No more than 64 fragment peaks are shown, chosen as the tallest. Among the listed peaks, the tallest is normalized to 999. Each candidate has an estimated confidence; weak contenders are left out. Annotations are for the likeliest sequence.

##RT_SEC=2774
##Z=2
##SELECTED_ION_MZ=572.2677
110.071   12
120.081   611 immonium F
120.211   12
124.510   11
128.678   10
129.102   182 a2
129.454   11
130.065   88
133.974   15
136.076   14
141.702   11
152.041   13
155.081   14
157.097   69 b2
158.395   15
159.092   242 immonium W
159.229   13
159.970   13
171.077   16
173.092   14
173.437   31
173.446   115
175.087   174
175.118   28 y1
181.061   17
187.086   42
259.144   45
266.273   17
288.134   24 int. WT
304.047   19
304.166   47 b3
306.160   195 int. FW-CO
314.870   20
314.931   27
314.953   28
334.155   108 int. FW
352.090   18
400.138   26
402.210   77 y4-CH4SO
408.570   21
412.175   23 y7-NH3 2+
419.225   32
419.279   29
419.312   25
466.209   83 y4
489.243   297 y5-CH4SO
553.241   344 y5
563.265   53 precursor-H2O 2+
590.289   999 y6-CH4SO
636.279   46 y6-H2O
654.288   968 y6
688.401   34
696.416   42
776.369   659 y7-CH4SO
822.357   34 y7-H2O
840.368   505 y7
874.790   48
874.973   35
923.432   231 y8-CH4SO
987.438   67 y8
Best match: GVFWTSGM[Oxidation]SR
Assignment confidence: near certain, 99%
Mods: oxidation on M8 | Error: +2.6 ppm | Share of listed intensity explained: 84% | From protein: E3 ubiquitin-protein ligase TRIM41 (TRIM41, Q8WV44) | Protein's organism: Homo sapiens | Observed mass: 1142.521 Da

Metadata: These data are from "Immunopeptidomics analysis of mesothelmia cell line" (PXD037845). The sample comes from Homo sapiens. HLA class I immunopeptidome of a patient-derived epithelioid mesothelioma cell line, explored to find candidate tumor antigens (cancer testis antigens, endogenous retrovirus-derived and modified peptides) for vaccines. HLA-I peptides were immunoprecipitated from one cell line and fractionated into 10 pooled RP-HPLC fractions, each analysed by LC-MS/MS. These peptides were analyzed without prior protease digestion. Instrument of acquisition: Orbitrap Fusion.